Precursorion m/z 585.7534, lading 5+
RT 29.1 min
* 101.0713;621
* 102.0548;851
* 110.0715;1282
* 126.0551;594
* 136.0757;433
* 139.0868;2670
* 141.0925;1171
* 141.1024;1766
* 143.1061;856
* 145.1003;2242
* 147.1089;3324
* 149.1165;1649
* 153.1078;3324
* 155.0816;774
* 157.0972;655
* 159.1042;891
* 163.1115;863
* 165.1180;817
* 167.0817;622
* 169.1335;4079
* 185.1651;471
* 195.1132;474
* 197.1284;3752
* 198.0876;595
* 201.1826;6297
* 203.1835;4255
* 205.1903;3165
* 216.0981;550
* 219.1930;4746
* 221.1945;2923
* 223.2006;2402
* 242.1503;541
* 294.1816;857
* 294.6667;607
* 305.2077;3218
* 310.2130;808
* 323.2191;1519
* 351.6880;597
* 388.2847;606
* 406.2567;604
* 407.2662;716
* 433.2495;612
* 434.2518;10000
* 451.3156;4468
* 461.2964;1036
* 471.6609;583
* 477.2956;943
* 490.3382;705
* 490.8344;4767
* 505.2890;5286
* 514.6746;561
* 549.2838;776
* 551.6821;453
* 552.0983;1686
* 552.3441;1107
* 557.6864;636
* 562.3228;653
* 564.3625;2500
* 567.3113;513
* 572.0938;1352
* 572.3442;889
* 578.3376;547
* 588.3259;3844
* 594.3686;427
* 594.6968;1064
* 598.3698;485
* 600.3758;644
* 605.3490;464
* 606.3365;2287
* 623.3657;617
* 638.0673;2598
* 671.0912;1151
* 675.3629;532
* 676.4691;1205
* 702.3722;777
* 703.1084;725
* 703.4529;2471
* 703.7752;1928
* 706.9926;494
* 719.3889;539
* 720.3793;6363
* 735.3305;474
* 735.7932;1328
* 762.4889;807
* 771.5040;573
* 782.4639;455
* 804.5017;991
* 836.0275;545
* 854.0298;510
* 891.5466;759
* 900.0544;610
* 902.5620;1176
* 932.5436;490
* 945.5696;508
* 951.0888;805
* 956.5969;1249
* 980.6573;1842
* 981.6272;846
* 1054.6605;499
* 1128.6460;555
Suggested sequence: (+304.21)-EATNPPVIQEEK(+304.21)PK(+304.21)K(+304.21)
Probability: 0.99
Modifications: an iTRAQ 8-plex tag on the N-terminus, an iTRAQ 8-plex tag on K12, an iTRAQ 8-plex tag on K14 and an iTRAQ 8-plex tag on K15; Formula: C103[13C]28H222N32[15N]4O37; Theoretical neutral mass: 2923.7417 Da; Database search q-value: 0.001; Precursor neutral mass: 2923.731 Da
Peak annotations: 451.32 = y1 | 980.66 = y3 | 490.83 = y3^2 | 706.99 = y4^2 | 471.66 = y4^3 | 771.50 = y5^2 | 514.67 = y5^3 | 836.03 = y6^2 | 557.69 = y6^3 | 900.05 = y7^2 | 600.38 = y7^3 | 956.60 = y8^2 | 638.07 = y8^3 | 671.09 = y9^3 | 1054.66 = y10^2 | 735.79 = y11^3 | 434.25 = b1 | 505.29 = b2 | 606.34 = b3 | 720.38 = b4 | 891.55 = y7-NH3^2 | 588.33 = b3-H2O | 702.37 = b4-H2O | 406.26 = a1 | 477.30 = a2 | 578.34 = a3 | 294.18 = internal-PPV | 310.21 = internal-PVI | 407.27 = internal-PPVI | 567.31 = internal-PVIQE | 101.07 = imm. Q | 102.05 = imm. E

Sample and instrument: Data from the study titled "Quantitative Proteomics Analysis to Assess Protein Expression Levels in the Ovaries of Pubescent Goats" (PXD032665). Source species: Capra hircus. Sample details: strain: Anhui white goat; material: ovary; itraq mix: prepubertal and pubertal ovaries. Proteins were digested with trypsin. The peptides were measured on Q Exactive HF.